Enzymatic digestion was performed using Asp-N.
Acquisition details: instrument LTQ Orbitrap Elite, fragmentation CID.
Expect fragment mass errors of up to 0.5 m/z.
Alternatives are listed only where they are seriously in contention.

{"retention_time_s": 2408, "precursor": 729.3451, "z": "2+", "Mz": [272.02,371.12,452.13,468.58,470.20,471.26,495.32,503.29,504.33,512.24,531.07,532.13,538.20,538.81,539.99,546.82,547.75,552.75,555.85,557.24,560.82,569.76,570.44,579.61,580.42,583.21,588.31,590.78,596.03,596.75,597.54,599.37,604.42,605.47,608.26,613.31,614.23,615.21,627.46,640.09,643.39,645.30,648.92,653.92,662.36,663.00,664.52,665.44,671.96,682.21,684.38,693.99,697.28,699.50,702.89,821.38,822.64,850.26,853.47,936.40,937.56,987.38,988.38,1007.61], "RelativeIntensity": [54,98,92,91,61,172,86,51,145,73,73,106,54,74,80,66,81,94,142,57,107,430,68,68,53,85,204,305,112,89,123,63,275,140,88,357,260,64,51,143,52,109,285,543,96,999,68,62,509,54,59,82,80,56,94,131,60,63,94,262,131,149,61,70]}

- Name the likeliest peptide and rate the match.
  DRAKHGGVDAMSVD
Reliability: near certain

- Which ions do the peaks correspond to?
  b2 = 272.02, b4 = 471.26, b11(2+) = 569.76, b5 = 608.26, b12(2+) = 613.31, b13(2+) or y13-H2O(2+) = 663.00, y13(2+) = 671.96, b8 = 821.38, y9 = 850.26, b9 = 936.40, b9 isotope = 937.56, y10 = 987.38, y10 isotope = 988.38, b10 = 1007.61

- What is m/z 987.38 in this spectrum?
  The ion observed at m/z 987.38 is y10. It represents the last 10 residues (HGGVDAMSVD), charge 1+.

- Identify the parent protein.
  Large ribosomal subunit protein uL1A (rpl102, O14363), residues 74 to 87; number of other genes with the same peptide: 1.

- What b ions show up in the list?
  b2, b4, b5, b8, b9, b10, b11 and b12.